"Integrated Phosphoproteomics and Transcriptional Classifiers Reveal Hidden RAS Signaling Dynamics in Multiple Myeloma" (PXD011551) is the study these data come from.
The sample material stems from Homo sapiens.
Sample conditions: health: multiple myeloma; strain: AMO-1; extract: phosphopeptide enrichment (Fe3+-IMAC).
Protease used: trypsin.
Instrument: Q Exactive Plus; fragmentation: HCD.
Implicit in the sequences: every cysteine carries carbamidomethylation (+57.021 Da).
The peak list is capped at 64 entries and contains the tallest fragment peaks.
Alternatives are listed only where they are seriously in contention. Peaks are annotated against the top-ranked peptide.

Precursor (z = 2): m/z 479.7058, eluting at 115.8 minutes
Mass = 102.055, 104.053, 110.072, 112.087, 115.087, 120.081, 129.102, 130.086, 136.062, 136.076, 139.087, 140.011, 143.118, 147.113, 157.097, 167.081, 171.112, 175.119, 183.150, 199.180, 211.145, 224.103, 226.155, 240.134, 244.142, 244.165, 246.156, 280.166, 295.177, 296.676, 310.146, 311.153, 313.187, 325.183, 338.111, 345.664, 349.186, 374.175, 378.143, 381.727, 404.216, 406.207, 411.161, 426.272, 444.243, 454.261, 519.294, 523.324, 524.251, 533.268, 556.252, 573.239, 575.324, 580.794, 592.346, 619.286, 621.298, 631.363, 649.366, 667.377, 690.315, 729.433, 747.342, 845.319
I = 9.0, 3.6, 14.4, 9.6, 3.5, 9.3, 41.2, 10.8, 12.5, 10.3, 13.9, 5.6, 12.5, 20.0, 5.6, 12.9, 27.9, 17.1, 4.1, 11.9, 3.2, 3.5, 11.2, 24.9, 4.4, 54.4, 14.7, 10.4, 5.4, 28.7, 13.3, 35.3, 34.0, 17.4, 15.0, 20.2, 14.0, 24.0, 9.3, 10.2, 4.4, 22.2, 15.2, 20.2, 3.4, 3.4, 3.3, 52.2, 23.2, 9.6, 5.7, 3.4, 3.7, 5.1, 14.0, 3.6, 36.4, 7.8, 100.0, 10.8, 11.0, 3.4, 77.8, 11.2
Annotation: 147.113 is y1, 244.165 is y2, 411.161 is y3, 524.251 is y4, 621.298 is y5, 311.153 is y5++, 845.319 is y7, 171.112 is b2, 338.111 is b3, 129.102 is y1-H2O, 130.086 is y1-NH3, 226.155 is y2-H2O, 313.187 is y3-H3PO4, 426.272 is y4-H3PO4, 523.324 is y5-H3PO4, 690.315 is y6-H3PO4, 345.664 is y6-H3PO4++, 747.342 is y7-H3PO4, 374.175 is y7-H3PO4++, 240.134 is b3-H3PO4, 143.118 is a2, 183.150 is internal-PL-CO, 211.145 is internal-PL, 378.143 is internal-S(ph)PL
Leading candidate: IGS(ph)PLS(ph)PK
ID confidence: 99%
Mods: phosphorylation on S3 and phosphorylation on S6
Molecular formula: C36H65N9O17P2
Matched intensity: 56%
Bond coverage: 7 of 7
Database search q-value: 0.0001
Taxon: Homo sapiens
Measured neutral mass: 957.397 Da